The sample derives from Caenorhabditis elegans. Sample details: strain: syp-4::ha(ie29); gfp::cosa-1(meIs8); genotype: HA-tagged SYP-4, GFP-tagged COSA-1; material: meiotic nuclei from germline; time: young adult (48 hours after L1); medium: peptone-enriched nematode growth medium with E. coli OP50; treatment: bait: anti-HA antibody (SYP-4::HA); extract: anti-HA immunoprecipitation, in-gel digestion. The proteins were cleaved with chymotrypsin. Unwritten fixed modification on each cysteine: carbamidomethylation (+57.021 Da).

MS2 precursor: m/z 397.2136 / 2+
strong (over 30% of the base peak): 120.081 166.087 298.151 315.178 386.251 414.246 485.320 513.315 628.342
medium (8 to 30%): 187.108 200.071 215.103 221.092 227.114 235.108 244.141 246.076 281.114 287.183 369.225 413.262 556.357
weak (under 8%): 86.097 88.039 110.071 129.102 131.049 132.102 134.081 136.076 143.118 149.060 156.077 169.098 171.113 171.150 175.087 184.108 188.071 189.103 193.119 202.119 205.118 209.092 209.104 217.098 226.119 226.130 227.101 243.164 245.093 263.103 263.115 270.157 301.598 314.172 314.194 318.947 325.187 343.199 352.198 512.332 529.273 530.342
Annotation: 166.087 is y1; 281.114 is y2; 244.141 is b2; 315.178 is b3; 414.246 is b4; 513.315 is b5; 628.342 is b6; 263.103 is y2-H2O; 226.130 is b2-H2O; 227.114 is b2-NH3; 298.151 is b3-NH3; 287.183 is a3; 386.251 is a4; 485.320 is a5; 143.118 is int. AV-CO; 171.113 is int. AV; 187.108 is int. VD-CO; 215.103 is int. VD; 314.172 is int. VVD; 88.039 is immonium D; 120.081 is immonium F
Proposed sequence: SRAVVDF 0.99
Modified residues: none | Formula: C35H56N10O11 | Calculated monoisotopic mass: 792.4130 Da | Mass error: -0.4 ppm | Share of listed intensity explained: 78% | Cleavages seen: 5 of 6 | From protein: Alcohol dehydrogenase 1 (adh-1, Q17334) | Termini: one end was not made by the enzyme | Residues whose order the peaks leave open: S1-R2